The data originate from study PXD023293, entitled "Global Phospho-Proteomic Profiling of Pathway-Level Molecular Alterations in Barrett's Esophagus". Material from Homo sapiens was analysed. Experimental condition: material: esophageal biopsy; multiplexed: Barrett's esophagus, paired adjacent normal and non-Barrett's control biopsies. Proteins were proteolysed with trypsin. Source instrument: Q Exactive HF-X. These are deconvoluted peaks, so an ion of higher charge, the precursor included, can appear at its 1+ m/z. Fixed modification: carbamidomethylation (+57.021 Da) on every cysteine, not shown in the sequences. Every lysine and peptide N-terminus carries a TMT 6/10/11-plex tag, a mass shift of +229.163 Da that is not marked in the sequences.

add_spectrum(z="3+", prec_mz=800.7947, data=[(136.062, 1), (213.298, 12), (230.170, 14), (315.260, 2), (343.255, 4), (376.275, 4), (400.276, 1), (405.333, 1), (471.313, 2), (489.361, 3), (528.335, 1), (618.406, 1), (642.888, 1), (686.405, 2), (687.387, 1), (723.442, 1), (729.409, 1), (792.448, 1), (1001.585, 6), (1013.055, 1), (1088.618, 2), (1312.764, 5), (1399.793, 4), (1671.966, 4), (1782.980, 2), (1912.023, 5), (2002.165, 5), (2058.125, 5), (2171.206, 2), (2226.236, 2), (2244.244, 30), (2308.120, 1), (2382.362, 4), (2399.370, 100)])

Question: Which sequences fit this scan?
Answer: {"LGAGGGSPEKSPSAQELK": 0.99}

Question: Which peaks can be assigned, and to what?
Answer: y1 = 376.275 | y2 = 489.361 | y3 = 618.406 | y7 = 1001.585 | y8 = 1088.618 | y9(2+) = 723.442 | y11 = 1671.966 | y17 = 2058.125 | b1 = 343.255 | b2 = 400.276 | b3 = 471.313 | b4 = 528.335 | b7 = 729.409 | b10 = 1312.764 | b11 = 1399.793 | b13(2+) = 792.448 | b15 = 1782.980 | b16 = 1912.023 | b17(2+) = 1013.055 | a1 = 315.260 | cleaved tag = 230.170

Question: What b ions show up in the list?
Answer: b1, b2, b3, b4, b7, b10, b11, b13, b15, b16 and b17.

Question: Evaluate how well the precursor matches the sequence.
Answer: The expected m/z is 800.7949, making the error -0.3 ppm.

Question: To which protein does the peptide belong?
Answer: E3 ubiquitin-protein ligase CHIP (STUB1, Q9UNE7), residues 13 to 30.